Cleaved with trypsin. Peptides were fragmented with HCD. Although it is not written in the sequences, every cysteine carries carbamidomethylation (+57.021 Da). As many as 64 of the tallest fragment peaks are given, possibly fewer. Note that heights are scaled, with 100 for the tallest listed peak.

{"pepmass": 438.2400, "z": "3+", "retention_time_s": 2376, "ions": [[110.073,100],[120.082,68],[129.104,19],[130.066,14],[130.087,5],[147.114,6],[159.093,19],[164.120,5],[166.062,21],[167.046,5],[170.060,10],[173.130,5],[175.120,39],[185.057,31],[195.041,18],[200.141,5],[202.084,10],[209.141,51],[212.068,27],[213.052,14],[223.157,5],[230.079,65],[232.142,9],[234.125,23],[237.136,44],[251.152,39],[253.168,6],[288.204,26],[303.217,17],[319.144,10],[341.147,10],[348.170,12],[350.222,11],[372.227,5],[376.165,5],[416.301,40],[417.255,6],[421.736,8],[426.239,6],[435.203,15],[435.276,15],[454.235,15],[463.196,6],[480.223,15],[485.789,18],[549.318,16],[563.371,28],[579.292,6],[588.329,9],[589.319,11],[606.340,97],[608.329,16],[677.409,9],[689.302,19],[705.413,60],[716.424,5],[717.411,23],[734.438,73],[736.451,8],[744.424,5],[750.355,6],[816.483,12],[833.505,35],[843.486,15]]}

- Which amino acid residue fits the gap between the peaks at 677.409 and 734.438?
  The gap comes to 57.029. The residue that fits is glycine (G), residue mass 57.021.

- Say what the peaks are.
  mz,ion
147.114,y(1)
303.217,y(2)
416.301,y(3)
563.371,y(4)
677.409,y(5)
734.438,y(6)
833.505,y(7)
417.255,y(7)(2+)
485.789,y(8)(2+)
230.079,b(2)
480.223,b(4)
579.292,b(5)
750.355,b(7)
129.104,y(1)-18
130.087,y(1)-17
200.141,y(3)-17(2+)
717.411,y(6)-17
816.483,y(7)-17
212.068,b(2)-18
213.052,b(2)-17
463.196,b(4)-17
202.084,a(2)
209.141,int. HV-28
223.157,int. IH-28
237.136,int. HV
251.152,int. IH
319.144,int. GNF
350.222,int. IHV
110.073,imm(H)
120.082,imm(F)

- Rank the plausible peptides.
  #1 DNIHVGNFLRK (probable, 90%)

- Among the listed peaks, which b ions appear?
  b2, b4, b5 and b7.

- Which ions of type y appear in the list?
  y1, y2, y3, y4, y5, y6, y7 and y8.

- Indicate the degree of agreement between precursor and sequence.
  By calculation the m/z is 438.2422, which means an error of -5.0 ppm.

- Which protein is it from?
  DNA-directed primase/polymerase protein (PRIMPOL, Q96LW4), residues 181 to 191.